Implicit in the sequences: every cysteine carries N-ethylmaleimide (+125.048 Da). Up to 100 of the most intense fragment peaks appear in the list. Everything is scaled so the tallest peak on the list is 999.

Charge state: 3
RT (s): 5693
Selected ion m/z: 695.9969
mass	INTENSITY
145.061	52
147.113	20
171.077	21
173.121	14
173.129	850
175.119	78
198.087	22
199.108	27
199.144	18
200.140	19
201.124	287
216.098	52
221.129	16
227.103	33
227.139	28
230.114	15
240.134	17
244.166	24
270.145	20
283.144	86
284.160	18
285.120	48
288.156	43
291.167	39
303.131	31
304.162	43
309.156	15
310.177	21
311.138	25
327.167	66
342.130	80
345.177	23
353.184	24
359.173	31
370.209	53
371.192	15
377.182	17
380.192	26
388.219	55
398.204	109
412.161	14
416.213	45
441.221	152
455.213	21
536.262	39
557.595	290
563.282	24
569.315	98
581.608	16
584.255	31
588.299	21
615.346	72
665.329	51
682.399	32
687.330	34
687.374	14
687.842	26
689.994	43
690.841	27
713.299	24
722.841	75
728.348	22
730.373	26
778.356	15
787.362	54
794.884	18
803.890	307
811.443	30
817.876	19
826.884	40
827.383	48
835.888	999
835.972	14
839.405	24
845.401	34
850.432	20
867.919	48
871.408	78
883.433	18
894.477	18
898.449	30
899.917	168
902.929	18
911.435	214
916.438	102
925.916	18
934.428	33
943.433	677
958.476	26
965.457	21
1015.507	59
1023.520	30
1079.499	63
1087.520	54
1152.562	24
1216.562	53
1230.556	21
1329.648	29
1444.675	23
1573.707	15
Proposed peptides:
1) SLSGAPEDLEEM[+15.9949]EIKHER | confident, 99%
Backbone bonds with an ion: 16 of 17; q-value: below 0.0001; Observed mass: 2084.969 Da; Order taken from the database: S1-L2
Interpreted peaks:
int. SG 145.061
a2 173.129
y1 175.119
int. SGA-18 198.087
int. PE-28 199.108
b2 201.124
int. SGA 216.098
int. PE 227.103
b3-18 270.145
b3 288.156
y2 304.162
b4-18 327.167
int. PED 342.130
b4 345.177
a5 388.219
b5-18 398.204
b5 416.213
y3 441.221
int. PEDL 455.213
y4 569.315
int. PEDLE 584.255
y10^2+ 665.329
y5 682.399
prec-18^3+ 689.994
y11-64^2+ 690.841
int. PEDLEE 713.299
y11^2+ 722.841
y12-18^2+ 778.356
y12^2+ 787.362
y13-64^2+ 803.890
y6 811.443
y13-18^2+ 826.884
y13-17^2+ 827.383
y13^2+ 835.888
y14-64^2+ 839.405
y15-64^2+ 867.919
y14^2+ 871.408
y7-64 894.477
y15^2+ 899.917
y16-64^2+ 911.435
y16-18^2+ 934.428
y16^2+ 943.433
y7 958.476
y8-64 1023.520
y8 1087.520
y9-64 1152.562
y9 1216.562
y10 1329.648
y11 1444.675
y12 1573.707

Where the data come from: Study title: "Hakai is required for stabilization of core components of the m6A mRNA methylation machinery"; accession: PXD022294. The material is from Drosophila melanogaster. The study asks how the E3 ubiquitin ligase Hakai contributes to the m6A mRNA methyltransferase complex in Drosophila S2R+ cells. Proteome analyses compared Hakai-depleted cells with lacZ dsRNA control cells using SILAC forward and reverse label swaps, and label-free proteomes were acquired for control knockdowns. Sample details: strain: S2R+; material: cells; genotype: control knockdown (lacZ dsRNA). The enzyme used for digestion was trypsin. Spectra were acquired by HCD fragmentation; the instrument was Q Exactive Plus.